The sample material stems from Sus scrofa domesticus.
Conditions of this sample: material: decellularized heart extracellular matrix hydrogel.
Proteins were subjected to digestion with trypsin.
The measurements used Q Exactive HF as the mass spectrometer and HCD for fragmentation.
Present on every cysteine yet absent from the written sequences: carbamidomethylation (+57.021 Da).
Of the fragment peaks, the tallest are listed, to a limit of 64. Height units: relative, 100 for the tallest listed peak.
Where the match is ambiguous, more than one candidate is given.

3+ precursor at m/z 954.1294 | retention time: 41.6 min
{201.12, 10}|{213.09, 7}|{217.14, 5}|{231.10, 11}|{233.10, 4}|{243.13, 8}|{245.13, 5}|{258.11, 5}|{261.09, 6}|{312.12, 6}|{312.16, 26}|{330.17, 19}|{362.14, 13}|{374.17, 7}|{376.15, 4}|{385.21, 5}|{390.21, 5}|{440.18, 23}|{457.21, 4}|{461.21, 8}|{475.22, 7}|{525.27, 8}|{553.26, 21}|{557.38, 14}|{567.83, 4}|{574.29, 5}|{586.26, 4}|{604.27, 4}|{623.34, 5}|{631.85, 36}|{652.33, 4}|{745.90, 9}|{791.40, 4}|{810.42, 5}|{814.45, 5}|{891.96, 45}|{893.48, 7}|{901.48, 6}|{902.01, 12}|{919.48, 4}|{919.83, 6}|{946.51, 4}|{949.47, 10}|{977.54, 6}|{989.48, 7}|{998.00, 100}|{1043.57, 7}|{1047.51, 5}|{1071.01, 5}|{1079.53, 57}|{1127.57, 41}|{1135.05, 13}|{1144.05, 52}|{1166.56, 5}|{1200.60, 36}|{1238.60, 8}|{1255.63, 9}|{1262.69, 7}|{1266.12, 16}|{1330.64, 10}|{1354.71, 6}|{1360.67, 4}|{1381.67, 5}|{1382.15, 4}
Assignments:
557.38: y5
977.54: y8
1262.69: y10
631.85: y10++
745.90: y12++
810.42: y13++
891.96: y14++
949.47: y15++
998.00: y16++
1079.53: y17++
1144.05: y18++
1200.60: y19++
1266.12: y20++
1330.64: y21++
201.12: b2
330.17: b3
461.21: b4
574.29: b5
623.34: y10-NH3++
989.48: y16-NH3++
1071.01: y17-NH3++
1135.05: y18-H2O++
312.16: b3-H2O
213.09: int PD
217.14: int ML-CO
231.10: int TE
233.10: int EM-CO
243.13: int LE
245.13: int ML
258.11: int QE
261.09: int EM
362.14: int TEM
374.17: int EML
376.15: int YPD
475.22: int TEML
Sequences that fit:
1) VTEMLEYPDYELDERYQEGILVR (prob. 99%)
Formula: C127H194N30O43S | Precursor error: +0.9 ppm | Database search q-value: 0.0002 | Observed mass: 2859.366 Da